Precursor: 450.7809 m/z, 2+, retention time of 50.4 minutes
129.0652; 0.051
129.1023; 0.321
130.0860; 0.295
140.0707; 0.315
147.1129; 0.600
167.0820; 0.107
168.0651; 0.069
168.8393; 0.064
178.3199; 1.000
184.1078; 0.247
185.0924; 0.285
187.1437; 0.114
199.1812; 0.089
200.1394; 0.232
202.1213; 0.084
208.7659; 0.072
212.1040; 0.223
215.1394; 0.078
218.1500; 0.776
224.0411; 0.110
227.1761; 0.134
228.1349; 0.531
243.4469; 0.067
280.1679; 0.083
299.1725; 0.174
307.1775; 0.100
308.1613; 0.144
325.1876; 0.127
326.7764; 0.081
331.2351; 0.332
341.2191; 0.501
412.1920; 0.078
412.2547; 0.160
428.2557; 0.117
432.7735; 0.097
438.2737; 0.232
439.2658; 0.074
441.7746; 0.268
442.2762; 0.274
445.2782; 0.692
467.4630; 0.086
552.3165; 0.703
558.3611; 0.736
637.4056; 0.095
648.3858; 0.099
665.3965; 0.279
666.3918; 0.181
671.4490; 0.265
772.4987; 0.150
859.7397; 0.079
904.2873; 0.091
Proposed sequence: QTLLNLAK (99%)
Modified residues: none
Mass error: +3.6 ppm
Share of listed intensity explained: 71%
Backbone bonds with an ion: 7 of 7
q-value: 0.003
Precursor neutral mass: 899.547 Da
Identified fragments:
y1-H2O	129.1023
y1-NH3	130.0860
y1	147.1129
internal TL-CO	187.1437
internal LL-CO	199.1812
y2-H2O	200.1394
a2	202.1213
b2-H2O	212.1040
internal TL	215.1394
y2	218.1500
internal LL	227.1761
internal LN	228.1349
internal NLA	299.1725
b3-H2O	325.1876
y3	331.2351
internal LLN	341.2191
internal LNLA	412.2547
y4-NH3	428.2557
b4-H2O	438.2737
precursor-H2O(2+)	441.7746
precursor-H2O(2+) iso1	442.2762
y4	445.2782
b5-H2O	552.3165
y5	558.3611
b6-H2O	665.3965
b6-NH3	666.3918
y6	671.4490
y7	772.4987

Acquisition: Experimental condition: organism: Arabidopsis thaliana; material: recombinant DMC1 protein purified from Escherichia coli; treatment: in vitro ubiquitination assay. Proteolysis: trypsin. Tandem mass spectra were obtained on Orbitrap Fusion Lumos.